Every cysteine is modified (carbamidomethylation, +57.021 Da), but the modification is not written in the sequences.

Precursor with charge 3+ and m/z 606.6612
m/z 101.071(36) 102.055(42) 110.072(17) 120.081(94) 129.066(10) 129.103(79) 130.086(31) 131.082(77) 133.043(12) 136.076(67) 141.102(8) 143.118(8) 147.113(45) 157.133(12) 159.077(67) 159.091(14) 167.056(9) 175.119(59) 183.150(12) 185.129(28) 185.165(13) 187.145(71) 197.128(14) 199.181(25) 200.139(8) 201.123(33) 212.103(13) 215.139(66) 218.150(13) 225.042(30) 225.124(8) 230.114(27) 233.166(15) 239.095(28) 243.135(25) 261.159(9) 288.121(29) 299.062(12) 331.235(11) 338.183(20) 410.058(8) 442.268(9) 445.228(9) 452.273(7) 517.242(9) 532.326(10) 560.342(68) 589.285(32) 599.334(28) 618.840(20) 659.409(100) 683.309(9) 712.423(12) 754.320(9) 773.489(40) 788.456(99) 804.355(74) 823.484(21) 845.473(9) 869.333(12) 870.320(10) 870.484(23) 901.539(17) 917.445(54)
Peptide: SAELCKDILEVTQIAK, probability 0.99
Elemental formula: C78H136N20O27S | Matched intensity: 48% | Bond coverage: 10 of 15 | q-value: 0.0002 | Protein: Paraflagellar rod component (Tb10.6k15.1510, Q38A81) | Taxon: Trypanosoma brucei
Assignments:
m/z 101.071(36) [immonium Q] 102.055(42) [immonium E] 110.072(17) [?] 120.081(94) [?] 129.066(10) [?] 129.103(79) [y1-H2O] 130.086(31) [y1-NH3] 131.082(77) [a2] 133.043(12) [immonium C(cam)] 136.076(67) [?] 141.102(8) [?] 143.118(8) [?] 147.113(45) [y1] 157.133(12) [?] 159.077(67) [b2] 159.091(14) [?] 167.056(9) [?] 175.119(59) [?] 183.150(12) [?] 185.129(28) [?] 185.165(13) [?] 187.145(71) [?] 197.128(14) [?] 199.181(25) [?] 200.139(8) [y2-H2O] 201.123(33) [y2-NH3] 212.103(13) [?] 215.139(66) [?] 218.150(13) [y2] 225.042(30) [?] 225.124(8) [?] 230.114(27) [?] 233.166(15) [?] 239.095(28) [?] 243.135(25) [?] 261.159(9) [?] 288.121(29) [b3] 299.062(12) [?] 331.235(11) [y3] 338.183(20) [?] 410.058(8) [?] 442.268(9) [y4-NH3] 445.228(9) [?] 452.273(7) [?] 517.242(9) [int(LCKD)] 532.326(10) [?] 560.342(68) [y5] 589.285(32) [?] 599.334(28) [?] 618.840(20) [?] 659.409(100) [y6] 683.309(9) [?] 712.423(12) [?] 754.320(9) [?] 773.489(40) [?] 788.456(99) [y7] 804.355(74) [b7] 823.484(21) [?] 845.473(9) [?] 869.333(12) [?] 870.320(10) [?] 870.484(23) [?] 901.539(17) [y8] 917.445(54) [b8]

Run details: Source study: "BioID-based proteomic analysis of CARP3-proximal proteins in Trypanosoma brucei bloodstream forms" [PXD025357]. Sample: Trypanosoma brucei. Conditions of this sample: material: cells; time: bloodstream form. The digest was prepared with trypsin. Instrument of acquisition: Q Exactive. Peaks come from MaxQuant's processed lists, in which most multiply charged fragments are given as 1+.